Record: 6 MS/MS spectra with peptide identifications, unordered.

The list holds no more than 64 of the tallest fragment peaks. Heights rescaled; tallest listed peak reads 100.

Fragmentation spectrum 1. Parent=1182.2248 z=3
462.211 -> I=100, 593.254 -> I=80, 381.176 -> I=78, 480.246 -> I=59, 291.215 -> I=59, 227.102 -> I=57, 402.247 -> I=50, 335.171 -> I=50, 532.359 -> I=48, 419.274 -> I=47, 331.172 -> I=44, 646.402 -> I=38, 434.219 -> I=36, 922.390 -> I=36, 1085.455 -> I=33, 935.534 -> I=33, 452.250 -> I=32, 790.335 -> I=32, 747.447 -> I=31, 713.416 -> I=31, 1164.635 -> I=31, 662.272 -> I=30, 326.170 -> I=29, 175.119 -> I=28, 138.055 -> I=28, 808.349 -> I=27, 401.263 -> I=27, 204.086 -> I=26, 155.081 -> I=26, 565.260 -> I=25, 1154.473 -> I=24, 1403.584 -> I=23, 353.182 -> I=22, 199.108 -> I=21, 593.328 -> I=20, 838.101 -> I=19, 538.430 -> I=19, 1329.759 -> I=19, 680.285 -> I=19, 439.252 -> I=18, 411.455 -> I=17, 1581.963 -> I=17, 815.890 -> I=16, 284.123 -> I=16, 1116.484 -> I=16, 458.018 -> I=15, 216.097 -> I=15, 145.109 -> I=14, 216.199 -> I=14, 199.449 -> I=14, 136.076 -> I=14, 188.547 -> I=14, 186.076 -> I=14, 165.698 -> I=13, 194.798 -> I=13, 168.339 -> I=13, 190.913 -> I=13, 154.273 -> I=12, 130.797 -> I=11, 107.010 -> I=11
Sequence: (+144.10)-DAMMSQNYSETPGPEVIVNNQC(+57.02)STTNLQK(+144.10), good
Peaks accounted for:
462.211 -> I=100 = b3, 593.254 -> I=80 = b4, 381.176 -> I=78 = int. PGPE, 480.246 -> I=59 = int. PGPEV, 291.215 -> I=59 = y1, 227.102 -> I=57 = int. PE, 402.247 -> I=50 = y2-NH3, 335.171 -> I=50 = n/a, 532.359 -> I=48 = y3, 419.274 -> I=47 = y2, 331.172 -> I=44 = b2, 646.402 -> I=38 = y4, 434.219 -> I=36 = a3, 922.390 -> I=36 = b7, 1085.455 -> I=33 = b8, 935.534 -> I=33 = y7, 452.250 -> I=32 = n/a, 790.335 -> I=32 = b6-H2O, 747.447 -> I=31 = y5, 713.416 -> I=31 = n/a, 1164.635 -> I=31 = n/a, 662.272 -> I=30 = b5-H2O, 326.170 -> I=29 = int. PEV, 175.119 -> I=28 = n/a, 138.055 -> I=28 = n/a, 808.349 -> I=27 = b6, 401.263 -> I=27 = y2-H2O, 204.086 -> I=26 = n/a, 155.081 -> I=26 = int. PG, 565.260 -> I=25 = a4, 1154.473 -> I=24 = b9-H2O, 1403.584 -> I=23 = n/a, 353.182 -> I=22 = int. TPGP, 199.108 -> I=21 = int. TP, 593.328 -> I=20 = int. PGPEVI, 838.101 -> I=19 = n/a, 538.430 -> I=19 = n/a, 1329.759 -> I=19 = n/a, 680.285 -> I=19 = b5, 439.252 -> I=18 = n/a, 411.455 -> I=17 = n/a, 1581.963 -> I=17 = n/a, 815.890 -> I=16 = n/a, 284.123 -> I=16 = int. GPE, 1116.484 -> I=16 = n/a, 458.018 -> I=15 = n/a, 216.097 -> I=15 = int. SQ, 145.109 -> I=14 = intact tag, 216.199 -> I=14 = n/a, 199.449 -> I=14 = n/a, 136.076 -> I=14 = imm. Y, 188.547 -> I=14 = n/a, 186.076 -> I=14 = n/a, 165.698 -> I=13 = n/a, 194.798 -> I=13 = n/a, 168.339 -> I=13 = n/a, 190.913 -> I=13 = n/a, 154.273 -> I=12 = n/a, 130.797 -> I=11 = n/a, 107.010 -> I=11 = n/a

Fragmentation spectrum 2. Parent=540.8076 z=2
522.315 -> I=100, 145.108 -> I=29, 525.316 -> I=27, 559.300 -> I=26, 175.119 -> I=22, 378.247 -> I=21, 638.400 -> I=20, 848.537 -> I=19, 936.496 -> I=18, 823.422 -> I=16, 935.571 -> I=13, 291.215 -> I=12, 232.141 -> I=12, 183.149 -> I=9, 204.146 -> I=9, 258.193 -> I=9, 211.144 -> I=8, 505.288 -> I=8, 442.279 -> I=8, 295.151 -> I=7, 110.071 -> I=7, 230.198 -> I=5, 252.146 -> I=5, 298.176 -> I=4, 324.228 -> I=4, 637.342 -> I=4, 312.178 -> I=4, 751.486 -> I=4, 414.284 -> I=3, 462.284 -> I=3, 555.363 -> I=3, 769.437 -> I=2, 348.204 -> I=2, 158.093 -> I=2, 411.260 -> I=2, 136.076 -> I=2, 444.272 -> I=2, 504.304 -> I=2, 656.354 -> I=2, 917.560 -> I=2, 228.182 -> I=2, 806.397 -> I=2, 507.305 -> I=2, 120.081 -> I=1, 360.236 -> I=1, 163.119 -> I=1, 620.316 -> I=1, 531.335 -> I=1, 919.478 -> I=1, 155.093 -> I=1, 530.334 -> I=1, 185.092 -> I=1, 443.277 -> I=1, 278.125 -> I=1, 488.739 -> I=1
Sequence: (+144.10)-IWDPIHR, firm
Peaks accounted for:
522.315 -> I=100 = y4, 145.108 -> I=29 = intact tag, 525.316 -> I=27 = n/a, 559.300 -> I=26 = b3, 175.119 -> I=22 = y1, 378.247 -> I=21 = n/a, 638.400 -> I=20 = n/a, 848.537 -> I=19 = n/a, 936.496 -> I=18 = n/a, 823.422 -> I=16 = y6, 935.571 -> I=13 = n/a, 291.215 -> I=12 = n/a, 232.141 -> I=12 = n/a, 183.149 -> I=9 = int. PI-CO, 204.146 -> I=9 = n/a, 258.193 -> I=9 = b1, 211.144 -> I=8 = int. PI, 505.288 -> I=8 = y4-NH3, 442.279 -> I=8 = n/a, 295.151 -> I=7 = y2-NH3, 110.071 -> I=7 = imm. H, 230.198 -> I=5 = a1, 252.146 -> I=5 = n/a, 298.176 -> I=4 = n/a, 324.228 -> I=4 = n/a, 637.342 -> I=4 = y5, 312.178 -> I=4 = y2, 751.486 -> I=4 = n/a, 414.284 -> I=3 = n/a, 462.284 -> I=3 = n/a, 555.363 -> I=3 = n/a, 769.437 -> I=2 = b5, 348.204 -> I=2 = int. PIH, 158.093 -> I=2 = y1-NH3, 411.260 -> I=2 = n/a, 136.076 -> I=2 = n/a, 444.272 -> I=2 = b2, 504.304 -> I=2 = y4-H2O, 656.354 -> I=2 = b4, 917.560 -> I=2 = n/a, 228.182 -> I=2 = n/a, 806.397 -> I=2 = y6-NH3, 507.305 -> I=2 = n/a, 120.081 -> I=1 = n/a, 360.236 -> I=1 = n/a, 163.119 -> I=1 = n/a, 620.316 -> I=1 = y5-NH3, 531.335 -> I=1 = n/a, 919.478 -> I=1 = n/a, 155.093 -> I=1 = n/a, 530.334 -> I=1 = n/a, 185.092 -> I=1 = n/a, 443.277 -> I=1 = n/a, 278.125 -> I=1 = n/a, 488.739 -> I=1 = n/a

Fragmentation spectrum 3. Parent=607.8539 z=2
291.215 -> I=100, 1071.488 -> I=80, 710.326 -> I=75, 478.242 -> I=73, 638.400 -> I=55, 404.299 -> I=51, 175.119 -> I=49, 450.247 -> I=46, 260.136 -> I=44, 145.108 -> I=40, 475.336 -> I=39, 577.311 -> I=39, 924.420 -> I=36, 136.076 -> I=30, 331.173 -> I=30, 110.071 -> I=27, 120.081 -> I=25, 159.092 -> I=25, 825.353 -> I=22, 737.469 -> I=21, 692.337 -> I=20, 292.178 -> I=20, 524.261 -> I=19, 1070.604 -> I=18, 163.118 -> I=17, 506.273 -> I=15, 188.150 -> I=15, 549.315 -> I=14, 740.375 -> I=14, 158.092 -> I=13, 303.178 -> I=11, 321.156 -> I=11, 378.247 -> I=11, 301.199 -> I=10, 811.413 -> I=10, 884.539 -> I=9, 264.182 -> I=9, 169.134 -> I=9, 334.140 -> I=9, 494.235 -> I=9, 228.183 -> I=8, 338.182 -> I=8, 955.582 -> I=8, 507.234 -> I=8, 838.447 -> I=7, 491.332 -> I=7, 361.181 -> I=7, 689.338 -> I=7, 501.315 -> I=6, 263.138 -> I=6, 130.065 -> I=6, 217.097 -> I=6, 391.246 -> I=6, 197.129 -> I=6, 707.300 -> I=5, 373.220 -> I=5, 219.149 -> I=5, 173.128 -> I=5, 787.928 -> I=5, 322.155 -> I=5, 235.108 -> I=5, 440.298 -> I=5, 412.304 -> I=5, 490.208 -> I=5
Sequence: (+144.10)-DAFVYAIK(+144.10), firm
Peaks accounted for:
291.215 -> I=100 = y1, 1071.488 -> I=80 = n/a, 710.326 -> I=75 = n/a, 478.242 -> I=73 = b3, 638.400 -> I=55 = y4, 404.299 -> I=51 = y2, 175.119 -> I=49 = n/a, 450.247 -> I=46 = a3, 260.136 -> I=44 = b1, 145.108 -> I=40 = intact tag, 475.336 -> I=39 = y3, 577.311 -> I=39 = b4, 924.420 -> I=36 = n/a, 136.076 -> I=30 = imm. Y, 331.173 -> I=30 = b2, 110.071 -> I=27 = n/a, 120.081 -> I=25 = imm. F, 159.092 -> I=25 = n/a, 825.353 -> I=22 = n/a, 737.469 -> I=21 = y5, 692.337 -> I=20 = n/a, 292.178 -> I=20 = n/a, 524.261 -> I=19 = n/a, 1070.604 -> I=18 = n/a, 163.118 -> I=17 = n/a, 506.273 -> I=15 = n/a, 188.150 -> I=15 = n/a, 549.315 -> I=14 = a4, 740.375 -> I=14 = b5, 158.092 -> I=13 = n/a, 303.178 -> I=11 = a2, 321.156 -> I=11 = n/a, 378.247 -> I=11 = n/a, 301.199 -> I=10 = n/a, 811.413 -> I=10 = b6, 884.539 -> I=9 = y6, 264.182 -> I=9 = n/a, 169.134 -> I=9 = n/a, 334.140 -> I=9 = n/a, 494.235 -> I=9 = n/a, 228.183 -> I=8 = n/a, 338.182 -> I=8 = n/a, 955.582 -> I=8 = y7, 507.234 -> I=8 = n/a, 838.447 -> I=7 = n/a, 491.332 -> I=7 = n/a, 361.181 -> I=7 = n/a, 689.338 -> I=7 = n/a, 501.315 -> I=6 = n/a, 263.138 -> I=6 = int. VY, 130.065 -> I=6 = n/a, 217.097 -> I=6 = n/a, 391.246 -> I=6 = n/a, 197.129 -> I=6 = n/a, 707.300 -> I=5 = n/a, 373.220 -> I=5 = n/a, 219.149 -> I=5 = n/a, 173.128 -> I=5 = n/a, 787.928 -> I=5 = n/a, 322.155 -> I=5 = n/a, 235.108 -> I=5 = int. YA, 440.298 -> I=5 = n/a, 412.304 -> I=5 = n/a, 490.208 -> I=5 = n/a

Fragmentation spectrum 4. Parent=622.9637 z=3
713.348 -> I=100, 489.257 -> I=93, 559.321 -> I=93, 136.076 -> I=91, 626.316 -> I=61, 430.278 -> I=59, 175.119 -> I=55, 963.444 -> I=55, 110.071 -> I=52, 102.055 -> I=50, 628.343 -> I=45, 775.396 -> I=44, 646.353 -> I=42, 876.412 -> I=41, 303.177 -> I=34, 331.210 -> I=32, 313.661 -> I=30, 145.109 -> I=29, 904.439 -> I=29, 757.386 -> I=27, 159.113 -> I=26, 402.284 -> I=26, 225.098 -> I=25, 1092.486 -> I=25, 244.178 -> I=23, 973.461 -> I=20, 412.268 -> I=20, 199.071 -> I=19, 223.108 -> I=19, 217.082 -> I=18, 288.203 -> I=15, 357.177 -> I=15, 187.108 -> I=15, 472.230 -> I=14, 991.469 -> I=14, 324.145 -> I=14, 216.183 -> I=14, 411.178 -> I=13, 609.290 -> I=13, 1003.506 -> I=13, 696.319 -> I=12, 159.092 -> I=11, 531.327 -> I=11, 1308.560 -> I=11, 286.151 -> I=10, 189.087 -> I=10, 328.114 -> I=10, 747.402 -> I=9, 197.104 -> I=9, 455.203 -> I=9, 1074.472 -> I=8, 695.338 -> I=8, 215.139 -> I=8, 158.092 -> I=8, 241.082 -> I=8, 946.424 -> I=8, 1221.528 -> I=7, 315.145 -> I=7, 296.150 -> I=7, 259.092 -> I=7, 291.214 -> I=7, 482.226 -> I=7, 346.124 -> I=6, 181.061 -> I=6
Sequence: (+144.10)-VSVESEESYSHWQR, firm
Peaks accounted for:
713.348 -> I=100 = y5, 489.257 -> I=93 = y3, 559.321 -> I=93 = b4, 136.076 -> I=91 = imm. Y, 626.316 -> I=61 = y4, 430.278 -> I=59 = b3, 175.119 -> I=55 = y1, 963.444 -> I=55 = y7, 110.071 -> I=52 = imm. H, 102.055 -> I=50 = imm. E, 628.343 -> I=45 = b5-H2O, 775.396 -> I=44 = b6, 646.353 -> I=42 = b5, 876.412 -> I=41 = y6, 303.177 -> I=34 = y2, 331.210 -> I=32 = b2, 313.661 -> I=30 = y4^2+, 145.109 -> I=29 = intact tag, 904.439 -> I=29 = b7, 757.386 -> I=27 = b6-H2O, 159.113 -> I=26 = int. SV-CO, 402.284 -> I=26 = a3, 225.098 -> I=25 = int. SH, 1092.486 -> I=25 = y8, 244.178 -> I=23 = b1, 973.461 -> I=20 = b8-H2O, 412.268 -> I=20 = b3-H2O, 199.071 -> I=19 = int. ES-H2O, 223.108 -> I=19 = n/a, 217.082 -> I=18 = int. ES, 288.203 -> I=15 = n/a, 357.177 -> I=15 = y5^2+, 187.108 -> I=15 = int. SV, 472.230 -> I=14 = y3-NH3, 991.469 -> I=14 = b8, 324.145 -> I=14 = int. HW, 216.183 -> I=14 = a1, 411.178 -> I=13 = int. SHW, 609.290 -> I=13 = y4-NH3, 1003.506 -> I=13 = n/a, 696.319 -> I=12 = y5-NH3, 159.092 -> I=11 = imm. W, 531.327 -> I=11 = a4, 1308.560 -> I=11 = y10, 286.151 -> I=10 = y2-NH3, 189.087 -> I=10 = int. ES-CO, 328.114 -> I=10 = int. ESE-H2O, 747.402 -> I=9 = a6, 197.104 -> I=9 = int. SH-CO, 455.203 -> I=9 = n/a, 1074.472 -> I=8 = y8-H2O, 695.338 -> I=8 = y5-H2O, 215.139 -> I=8 = n/a, 158.092 -> I=8 = y1-NH3, 241.082 -> I=8 = int. EE-H2O, 946.424 -> I=8 = y7-NH3, 1221.528 -> I=7 = y9, 315.145 -> I=7 = int. WQ, 296.150 -> I=7 = int. HW-CO, 259.092 -> I=7 = int. EE, 291.214 -> I=7 = n/a, 482.226 -> I=7 = y7^2+, 346.124 -> I=6 = int. ESE, 181.061 -> I=6 = n/a

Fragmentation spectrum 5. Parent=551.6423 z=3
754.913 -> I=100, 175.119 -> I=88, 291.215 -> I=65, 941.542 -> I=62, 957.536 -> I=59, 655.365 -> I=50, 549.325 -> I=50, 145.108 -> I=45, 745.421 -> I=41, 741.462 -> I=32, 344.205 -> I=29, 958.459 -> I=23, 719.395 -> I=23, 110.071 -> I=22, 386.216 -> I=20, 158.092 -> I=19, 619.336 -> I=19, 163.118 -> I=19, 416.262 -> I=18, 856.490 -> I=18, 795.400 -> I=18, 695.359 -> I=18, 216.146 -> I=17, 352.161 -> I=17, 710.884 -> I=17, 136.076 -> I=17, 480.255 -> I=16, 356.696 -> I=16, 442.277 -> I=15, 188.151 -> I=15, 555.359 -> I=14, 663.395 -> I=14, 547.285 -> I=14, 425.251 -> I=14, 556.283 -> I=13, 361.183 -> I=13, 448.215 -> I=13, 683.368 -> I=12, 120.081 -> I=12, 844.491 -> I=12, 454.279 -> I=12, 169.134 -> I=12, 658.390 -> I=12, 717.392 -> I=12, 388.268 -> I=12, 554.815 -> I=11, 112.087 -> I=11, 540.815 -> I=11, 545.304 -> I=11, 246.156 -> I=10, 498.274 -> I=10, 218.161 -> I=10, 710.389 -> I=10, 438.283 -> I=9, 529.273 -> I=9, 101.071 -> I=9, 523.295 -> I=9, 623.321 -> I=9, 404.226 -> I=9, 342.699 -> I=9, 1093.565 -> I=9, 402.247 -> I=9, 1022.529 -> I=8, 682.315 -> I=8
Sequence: (+144.10)-AQPDRPVSLEQLR, firm
Peaks accounted for:
754.913 -> I=100 = n/a, 175.119 -> I=88 = y1, 291.215 -> I=65 = n/a, 941.542 -> I=62 = y8, 957.536 -> I=59 = n/a, 655.365 -> I=50 = y11^2+, 549.325 -> I=50 = y9^2+, 145.108 -> I=45 = intact tag, 745.421 -> I=41 = y6, 741.462 -> I=32 = n/a, 344.205 -> I=29 = b2, 958.459 -> I=23 = n/a, 719.395 -> I=23 = y12^2+, 110.071 -> I=22 = n/a, 386.216 -> I=20 = n/a, 158.092 -> I=19 = y1-NH3, 619.336 -> I=19 = b10^2+, 163.118 -> I=19 = n/a, 416.262 -> I=18 = y3, 856.490 -> I=18 = n/a, 795.400 -> I=18 = n/a, 695.359 -> I=18 = b5-NH3, 216.146 -> I=17 = b1, 352.161 -> I=17 = n/a, 710.884 -> I=17 = y12-NH3^2+, 136.076 -> I=17 = n/a, 480.255 -> I=16 = n/a, 356.696 -> I=16 = b5^2+, 442.277 -> I=15 = n/a, 188.151 -> I=15 = a1, 555.359 -> I=14 = n/a, 663.395 -> I=14 = n/a, 547.285 -> I=14 = n/a, 425.251 -> I=14 = n/a, 556.283 -> I=13 = b4, 361.183 -> I=13 = n/a, 448.215 -> I=13 = n/a, 683.368 -> I=12 = b11^2+, 120.081 -> I=12 = n/a, 844.491 -> I=12 = y7, 454.279 -> I=12 = n/a, 169.134 -> I=12 = n/a, 658.390 -> I=12 = y5, 717.392 -> I=12 = n/a, 388.268 -> I=12 = n/a, 554.815 -> I=11 = b9^2+, 112.087 -> I=11 = imm. R-NH3, 540.815 -> I=11 = y9-NH3^2+, 545.304 -> I=11 = y4, 246.156 -> I=10 = n/a, 498.274 -> I=10 = b8^2+, 218.161 -> I=10 = n/a, 710.389 -> I=10 = y12-H2O^2+, 438.283 -> I=9 = n/a, 529.273 -> I=9 = n/a, 101.071 -> I=9 = imm. Q, 523.295 -> I=9 = n/a, 623.321 -> I=9 = n/a, 404.226 -> I=9 = n/a, 342.699 -> I=9 = n/a, 1093.565 -> I=9 = n/a, 402.247 -> I=9 = n/a, 1022.529 -> I=8 = n/a, 682.315 -> I=8 = n/a

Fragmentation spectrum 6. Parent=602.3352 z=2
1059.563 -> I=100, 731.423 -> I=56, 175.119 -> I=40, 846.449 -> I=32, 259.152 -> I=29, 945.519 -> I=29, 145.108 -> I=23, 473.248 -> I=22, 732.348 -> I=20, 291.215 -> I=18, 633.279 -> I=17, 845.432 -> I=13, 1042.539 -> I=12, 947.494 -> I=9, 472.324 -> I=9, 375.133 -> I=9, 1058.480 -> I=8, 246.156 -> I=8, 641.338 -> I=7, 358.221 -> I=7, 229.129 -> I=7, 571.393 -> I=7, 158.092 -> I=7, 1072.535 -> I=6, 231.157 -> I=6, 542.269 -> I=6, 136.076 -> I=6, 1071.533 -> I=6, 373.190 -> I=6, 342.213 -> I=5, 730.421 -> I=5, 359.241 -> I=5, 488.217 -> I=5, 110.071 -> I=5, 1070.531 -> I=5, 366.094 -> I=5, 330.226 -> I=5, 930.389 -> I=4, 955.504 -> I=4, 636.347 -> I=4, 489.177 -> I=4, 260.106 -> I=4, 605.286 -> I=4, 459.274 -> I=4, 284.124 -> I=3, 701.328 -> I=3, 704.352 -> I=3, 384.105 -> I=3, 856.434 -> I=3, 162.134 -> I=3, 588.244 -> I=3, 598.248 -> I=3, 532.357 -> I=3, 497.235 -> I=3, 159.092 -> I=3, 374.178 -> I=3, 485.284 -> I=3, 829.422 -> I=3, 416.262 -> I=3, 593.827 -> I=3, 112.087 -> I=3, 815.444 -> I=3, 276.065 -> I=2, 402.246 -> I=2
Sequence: (+144.10)-NVDC(+57.02)VLLAR, firm
Peaks accounted for:
1059.563 -> I=100 = n/a, 731.423 -> I=56 = y6, 175.119 -> I=40 = y1, 846.449 -> I=32 = y7, 259.152 -> I=29 = b1, 945.519 -> I=29 = y8, 145.108 -> I=23 = intact tag, 473.248 -> I=22 = b3, 732.348 -> I=20 = b5, 291.215 -> I=18 = n/a, 633.279 -> I=17 = b4, 845.432 -> I=13 = b6, 1042.539 -> I=12 = n/a, 947.494 -> I=9 = n/a, 472.324 -> I=9 = y4, 375.133 -> I=9 = int. VDC(+57.02), 1058.480 -> I=8 = n/a, 246.156 -> I=8 = y2, 641.338 -> I=7 = n/a, 358.221 -> I=7 = b2, 229.129 -> I=7 = y2-NH3, 571.393 -> I=7 = y5, 158.092 -> I=7 = y1-NH3, 1072.535 -> I=6 = n/a, 231.157 -> I=6 = a1, 542.269 -> I=6 = n/a, 136.076 -> I=6 = n/a, 1071.533 -> I=6 = n/a, 373.190 -> I=6 = int. C(+57.02)VL, 342.213 -> I=5 = y3-NH3, 730.421 -> I=5 = n/a, 359.241 -> I=5 = y3, 488.217 -> I=5 = int. DC(+57.02)VL, 110.071 -> I=5 = n/a, 1070.531 -> I=5 = n/a, 366.094 -> I=5 = n/a, 330.226 -> I=5 = a2, 930.389 -> I=4 = n/a, 955.504 -> I=4 = n/a, 636.347 -> I=4 = n/a, 489.177 -> I=4 = n/a, 260.106 -> I=4 = int. C(+57.02)V, 605.286 -> I=4 = a4, 459.274 -> I=4 = n/a, 284.124 -> I=3 = n/a, 701.328 -> I=3 = n/a, 704.352 -> I=3 = a5, 384.105 -> I=3 = n/a, 856.434 -> I=3 = n/a, 162.134 -> I=3 = n/a, 588.244 -> I=3 = n/a, 598.248 -> I=3 = n/a, 532.357 -> I=3 = n/a, 497.235 -> I=3 = n/a, 159.092 -> I=3 = n/a, 374.178 -> I=3 = n/a, 485.284 -> I=3 = n/a, 829.422 -> I=3 = y7-NH3, 416.262 -> I=3 = n/a, 593.827 -> I=3 = p-NH3^2+, 112.087 -> I=3 = imm. R-NH3, 815.444 -> I=3 = n/a, 276.065 -> I=2 = int. DC(+57.02), 402.246 -> I=2 = n/a

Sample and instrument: The specimen is from Mus musculus. Sample conditions: material: sperm; itraq mix: Cmtm4 knockout and wild type. The peptides result from digestion with trypsin. Mass spectrometer used: Q Exactive.